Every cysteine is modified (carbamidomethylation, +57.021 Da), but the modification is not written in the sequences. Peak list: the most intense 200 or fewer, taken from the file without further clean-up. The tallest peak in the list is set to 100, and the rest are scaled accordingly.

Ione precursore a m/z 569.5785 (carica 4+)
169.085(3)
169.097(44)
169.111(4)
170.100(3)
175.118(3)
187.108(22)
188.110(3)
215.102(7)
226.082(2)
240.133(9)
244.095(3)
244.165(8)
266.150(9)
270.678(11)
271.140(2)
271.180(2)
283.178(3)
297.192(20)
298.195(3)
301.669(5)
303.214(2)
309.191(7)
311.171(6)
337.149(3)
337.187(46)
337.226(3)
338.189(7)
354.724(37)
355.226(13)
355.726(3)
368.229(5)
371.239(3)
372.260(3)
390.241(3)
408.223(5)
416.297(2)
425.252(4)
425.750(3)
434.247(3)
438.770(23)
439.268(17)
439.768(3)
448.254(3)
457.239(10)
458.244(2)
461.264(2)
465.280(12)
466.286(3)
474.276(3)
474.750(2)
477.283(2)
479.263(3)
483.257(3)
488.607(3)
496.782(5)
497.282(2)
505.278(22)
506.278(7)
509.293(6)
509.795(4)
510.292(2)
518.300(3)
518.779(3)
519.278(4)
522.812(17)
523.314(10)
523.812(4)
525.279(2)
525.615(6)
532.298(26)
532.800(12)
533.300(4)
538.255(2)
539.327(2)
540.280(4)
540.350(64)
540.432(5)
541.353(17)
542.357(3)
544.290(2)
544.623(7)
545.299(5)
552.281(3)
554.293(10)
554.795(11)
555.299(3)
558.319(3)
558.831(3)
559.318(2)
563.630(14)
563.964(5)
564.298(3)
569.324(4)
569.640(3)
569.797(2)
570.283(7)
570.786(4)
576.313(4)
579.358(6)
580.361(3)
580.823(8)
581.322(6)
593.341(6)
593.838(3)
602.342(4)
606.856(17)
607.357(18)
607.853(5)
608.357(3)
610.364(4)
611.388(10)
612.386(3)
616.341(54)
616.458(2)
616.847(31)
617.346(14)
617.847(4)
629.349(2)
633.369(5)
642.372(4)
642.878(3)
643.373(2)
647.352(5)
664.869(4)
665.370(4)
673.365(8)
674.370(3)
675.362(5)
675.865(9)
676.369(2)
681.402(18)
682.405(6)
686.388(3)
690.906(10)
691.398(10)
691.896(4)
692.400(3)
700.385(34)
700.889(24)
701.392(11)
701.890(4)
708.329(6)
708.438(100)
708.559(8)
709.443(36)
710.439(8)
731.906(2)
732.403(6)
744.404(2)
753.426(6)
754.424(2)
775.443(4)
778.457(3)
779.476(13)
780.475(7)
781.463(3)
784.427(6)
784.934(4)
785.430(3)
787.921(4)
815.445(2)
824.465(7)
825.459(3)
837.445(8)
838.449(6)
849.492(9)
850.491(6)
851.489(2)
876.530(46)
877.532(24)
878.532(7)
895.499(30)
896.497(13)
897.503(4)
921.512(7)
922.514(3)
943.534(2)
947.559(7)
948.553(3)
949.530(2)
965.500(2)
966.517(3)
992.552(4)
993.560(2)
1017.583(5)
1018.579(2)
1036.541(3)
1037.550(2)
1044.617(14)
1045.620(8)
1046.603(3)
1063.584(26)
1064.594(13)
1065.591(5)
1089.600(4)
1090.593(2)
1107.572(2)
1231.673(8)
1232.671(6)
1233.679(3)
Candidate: DVK[GG]KPAAAPAPAPAPAPAPAKPK 95%
Modified residues: a diglycine remnant of ubiquitin on K3
Backbone bonds with an ion: 17 of 22
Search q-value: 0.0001
From protein: Myosin light chain 1/3, skeletal muscle isoform (Myl1, P05977)
Precursor neutral mass: 2274.285 Da
Labelled peaks: 169.097: PA internal | 170.100: PA internal M+1 | 187.108: a2 | 188.110: a2 M+1 | 215.102: b2 | 240.133: PAA internal | 244.165: y2 | 266.150: PAP internal | 270.678: y5^2+ | 271.180: y5^2+ M+1 | 297.192: KPA internal | 298.195: KPA internal M+1 | 311.171: PAAA internal | 337.187: APAP internal | 338.189: APAP internal M+1 | 354.724: y7^2+ | 355.226: y7^2+ M+1 | 355.726: y7^2+ M+2 | 368.229: KPAA internal | 371.239: K[GG]K internal | 372.260: y3 | 390.241: y8^2+ | 408.223: PAAAP internal | 438.770: y9^2+ | 439.268: y9^2+ M+1 | 439.768: y9^2+ M+2 | 448.254: b8^2+ | 457.239: b3 | 458.244: b3 M+1 | 465.280: PAPAK internal | 466.286: PAPAK internal M+1 | 479.263: PAAAPA internal | 496.782: b9^2+ | 497.282: b9^2+ M+1 | 505.278: PAPAPA internal | 506.278: PAPAPA internal M+1 | 522.812: y11^2+ | 523.314: y11^2+ M+1 | 523.812: y11^2+ M+2 | 532.298: b10^2+ | 532.800: b10^2+ M+1 | 533.300: b10^2+ M+2 | 539.327: K[GG]KPA internal | 540.350: y5 | 541.353: y5 M+1 | 542.357: y5 M+2 | 580.823: b11^2+ | 581.322: b11^2+ M+1 | 606.856: y13^2+ | 607.357: y13^2+ M+1 | 607.853: y13^2+ M+2 | 608.357: y13^2+ M+3 | 611.388: y6 | 612.386: y6 M+1 | 616.341: b12^2+ | 616.847: b12^2+ M+1 | 617.346: b12^2+ M+2 | 617.847: b12^2+ M+3 | 642.372: y14^2+ | 642.878: y14^2+ M+1 | 664.869: b13^2+ | 665.370: b13^2+ M+1 | 690.906: y15^2+ | 700.385: b14^2+ | 700.889: b14^2+ M+1 | 701.392: b14^2+ M+2 | 701.890: b14^2+ M+3 | 708.438: y7 | 709.443: y7 M+1 | 753.426: b6 | 754.424: b6 M+1 | 779.476: y8 | 780.475: y8 M+1 | 784.427: b16^2+ | 784.934: b16^2+ M+1 | 785.430: b16^2+ M+2 | 824.465: b7 | 876.530: y9 | 877.532: y9 M+1 | 878.532: y9 M+2 | 895.499: b8 | 896.497: b8 M+1 | 897.503: b8 M+2 | 947.559: y10 | 992.552: b9 | 993.560: b9 M+1 | 1044.617: y11 | 1045.620: y11 M+1 | 1063.584: b10 | 1064.594: b10 M+1 | 1065.591: b10 M+2 | 1231.673: b12 | 1232.671: b12 M+1 | 1233.679: b12 M+2

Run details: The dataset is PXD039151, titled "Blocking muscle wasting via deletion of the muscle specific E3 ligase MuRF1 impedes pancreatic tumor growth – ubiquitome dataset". Sample source (organism): Mus musculus. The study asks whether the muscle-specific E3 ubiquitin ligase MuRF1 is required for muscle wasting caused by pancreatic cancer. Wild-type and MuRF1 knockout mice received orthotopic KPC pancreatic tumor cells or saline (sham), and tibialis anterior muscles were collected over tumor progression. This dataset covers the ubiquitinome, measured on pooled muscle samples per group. Recorded for this sample: material: tibialis anterior muscle (pooled); extract: diGly (K-ε-GG) ubiquitin remnant peptide enrichment. Digestion protease: trypsin. Measured on Orbitrap Fusion Lumos (HCD).